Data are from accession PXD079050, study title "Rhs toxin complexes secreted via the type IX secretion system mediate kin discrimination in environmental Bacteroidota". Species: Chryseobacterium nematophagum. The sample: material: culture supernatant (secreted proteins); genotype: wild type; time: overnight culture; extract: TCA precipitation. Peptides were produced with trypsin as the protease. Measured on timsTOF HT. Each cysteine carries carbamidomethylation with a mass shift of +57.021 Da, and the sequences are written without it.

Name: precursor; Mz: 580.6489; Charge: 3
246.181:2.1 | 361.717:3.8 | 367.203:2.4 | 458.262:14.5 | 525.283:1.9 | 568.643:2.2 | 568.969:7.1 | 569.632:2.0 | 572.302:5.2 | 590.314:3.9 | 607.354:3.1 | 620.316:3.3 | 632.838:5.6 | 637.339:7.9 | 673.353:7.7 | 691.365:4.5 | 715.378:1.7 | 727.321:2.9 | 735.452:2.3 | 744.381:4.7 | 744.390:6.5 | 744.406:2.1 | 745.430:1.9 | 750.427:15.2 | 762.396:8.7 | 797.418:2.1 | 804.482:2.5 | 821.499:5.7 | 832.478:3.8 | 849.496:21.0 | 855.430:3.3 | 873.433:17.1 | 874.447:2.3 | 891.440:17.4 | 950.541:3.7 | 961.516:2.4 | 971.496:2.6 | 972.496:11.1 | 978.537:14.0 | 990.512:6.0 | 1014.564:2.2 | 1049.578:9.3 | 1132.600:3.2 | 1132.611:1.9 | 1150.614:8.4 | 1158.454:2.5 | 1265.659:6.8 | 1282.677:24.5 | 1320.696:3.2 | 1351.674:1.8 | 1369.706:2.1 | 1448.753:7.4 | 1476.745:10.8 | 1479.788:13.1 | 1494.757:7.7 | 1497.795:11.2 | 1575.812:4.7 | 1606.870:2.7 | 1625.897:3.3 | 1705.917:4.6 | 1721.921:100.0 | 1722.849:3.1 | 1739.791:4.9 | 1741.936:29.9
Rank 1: LEYAATLQ(deam)NARVYVK
Reliability: 0.70
Close rivals: other (confidence 0.30)
Peak annotations:
246.18 → y2
735.45 → y6
744.39 → b7-H2O
762.40 → b7
797.42 → b14²⁺
849.50 → y7
873.43 → b8-H2O
891.44 → b8
961.52 → y8-NH3
978.54 → y8
1476.75 → b13-H2O
1479.79 → y13-H2O
1494.76 → b13
1497.80 → y13
1575.81 → b14-H2O